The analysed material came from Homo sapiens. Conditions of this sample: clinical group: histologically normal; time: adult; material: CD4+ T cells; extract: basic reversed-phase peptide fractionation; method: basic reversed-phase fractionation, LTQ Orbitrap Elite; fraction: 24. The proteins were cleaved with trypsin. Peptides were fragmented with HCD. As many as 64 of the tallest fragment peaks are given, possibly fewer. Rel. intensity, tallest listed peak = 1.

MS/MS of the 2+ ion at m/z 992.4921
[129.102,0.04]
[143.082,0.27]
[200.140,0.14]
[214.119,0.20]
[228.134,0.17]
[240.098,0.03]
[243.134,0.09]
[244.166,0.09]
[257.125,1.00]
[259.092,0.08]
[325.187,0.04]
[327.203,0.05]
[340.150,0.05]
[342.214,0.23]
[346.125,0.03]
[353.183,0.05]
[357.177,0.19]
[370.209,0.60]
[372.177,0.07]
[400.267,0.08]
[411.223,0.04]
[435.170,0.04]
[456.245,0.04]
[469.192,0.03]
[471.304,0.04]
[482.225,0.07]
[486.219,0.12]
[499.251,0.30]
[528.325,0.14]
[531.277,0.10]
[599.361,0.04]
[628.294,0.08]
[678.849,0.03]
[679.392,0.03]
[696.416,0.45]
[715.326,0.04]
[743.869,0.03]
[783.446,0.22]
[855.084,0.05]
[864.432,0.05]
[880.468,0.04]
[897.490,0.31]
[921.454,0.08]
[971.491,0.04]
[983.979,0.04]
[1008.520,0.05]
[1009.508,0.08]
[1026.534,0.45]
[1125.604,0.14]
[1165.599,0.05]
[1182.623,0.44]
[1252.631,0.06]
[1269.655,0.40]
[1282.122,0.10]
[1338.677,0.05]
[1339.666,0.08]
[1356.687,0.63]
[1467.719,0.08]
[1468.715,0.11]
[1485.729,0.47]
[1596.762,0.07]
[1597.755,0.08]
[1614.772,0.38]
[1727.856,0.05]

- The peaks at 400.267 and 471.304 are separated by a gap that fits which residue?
  Gap 71.037: alanine (A), residue mass 71.037.

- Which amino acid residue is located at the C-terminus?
  Lysine, i.e. K.

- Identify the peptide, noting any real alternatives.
  #1 [Carbamyl]-VNLEESSGVENSPAGARPK: 99%

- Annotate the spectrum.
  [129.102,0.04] y(1)-H2O
[143.082,0.27] b(1)
[200.140,0.14] internal NL-CO
[214.119,0.20] n/a
[228.134,0.17] internal NL
[240.098,0.03] b(2)-NH3
[243.134,0.09] internal LE
[244.166,0.09] y(2)
[257.125,1.00] b(2)
[259.092,0.08] internal EE
[325.187,0.04] n/a
[327.203,0.05] n/a
[340.150,0.05] n/a
[342.214,0.23] a(3)
[346.125,0.03] internal EES
[353.183,0.05] b(3)-NH3
[357.177,0.19] internal NLE
[370.209,0.60] b(3)
[372.177,0.07] internal LEE
[400.267,0.08] y(3)
[411.223,0.04] n/a
[435.170,0.04] n/a
[456.245,0.04] n/a
[469.192,0.03] n/a
[471.304,0.04] y(4)
[482.225,0.07] b(4)-NH3
[486.219,0.12] internal NLEE
[499.251,0.30] b(4)
[528.325,0.14] y(5)
[531.277,0.10] n/a
[599.361,0.04] y(6)
[628.294,0.08] b(5)
[678.849,0.03] y(14)++
[679.392,0.03] y(7)-NH3
[696.416,0.45] y(7)
[715.326,0.04] b(6)
[743.869,0.03] n/a
[783.446,0.22] y(8)
[855.084,0.05] n/a
[864.432,0.05] y(17)++
[880.468,0.04] y(9)-NH3
[897.490,0.31] y(9)
[921.454,0.08] y(18)++
[971.491,0.04] n/a
[983.979,0.04] prec-NH3++
[1008.520,0.05] y(10)-H2O
[1009.508,0.08] y(10)-NH3
[1026.534,0.45] y(10)
[1125.604,0.14] y(11)
[1165.599,0.05] y(12)-NH3
[1182.623,0.44] y(12)
[1252.631,0.06] y(13)-NH3
[1269.655,0.40] y(13)
[1282.122,0.10] n/a
[1338.677,0.05] y(14)-H2O
[1339.666,0.08] y(14)-NH3
[1356.687,0.63] y(14)
[1467.719,0.08] y(15)-H2O
[1468.715,0.11] y(15)-NH3
[1485.729,0.47] y(15)
[1596.762,0.07] y(16)-H2O
[1597.755,0.08] y(16)-NH3
[1614.772,0.38] y(16)
[1727.856,0.05] y(17)

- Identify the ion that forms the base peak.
  m/z 257.125 is b(2): the first 2 residues (VN), charge 1+.

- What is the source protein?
  Sec1 family domain-containing protein 1 (SCFD1, Q8WVM8), residues 292 to 310.

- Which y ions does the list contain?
  y2, y3, y4, y5, y6, y7, y8, y9, y10, y11, y12, y13, y14, y15, y16, y17 and y18.

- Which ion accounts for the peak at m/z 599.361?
  For m/z 599.361, the assignment is y(6): the last 6 residues (AGARPK), charge 1+.